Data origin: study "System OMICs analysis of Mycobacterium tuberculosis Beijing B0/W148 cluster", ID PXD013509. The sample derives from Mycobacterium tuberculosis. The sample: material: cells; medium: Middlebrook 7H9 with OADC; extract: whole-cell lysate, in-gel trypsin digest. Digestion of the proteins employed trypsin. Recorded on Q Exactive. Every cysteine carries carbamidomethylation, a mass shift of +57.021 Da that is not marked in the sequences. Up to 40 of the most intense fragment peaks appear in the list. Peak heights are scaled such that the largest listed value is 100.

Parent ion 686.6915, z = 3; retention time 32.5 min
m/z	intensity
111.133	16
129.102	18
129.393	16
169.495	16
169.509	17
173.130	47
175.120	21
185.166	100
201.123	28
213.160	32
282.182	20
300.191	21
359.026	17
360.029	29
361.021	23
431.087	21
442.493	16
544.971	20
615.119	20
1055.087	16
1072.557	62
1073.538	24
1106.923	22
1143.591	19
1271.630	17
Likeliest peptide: VISISEASGAAPTHEAPAPPR [0.90]
Modifications: none
Formula: C89H144N26O30
Monoisotopic mass: 2057.0542 Da
Intensity explained: 53%
Backbone bonds with an ion: 5 of 20
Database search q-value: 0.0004
Explained peaks: 173.130: internal IS-28, 175.120: y1, 185.166: a2, 201.123: internal IS, 213.160: b2, 282.182: b3-18, 300.191: b3, 1072.557: y10, 1143.591: y11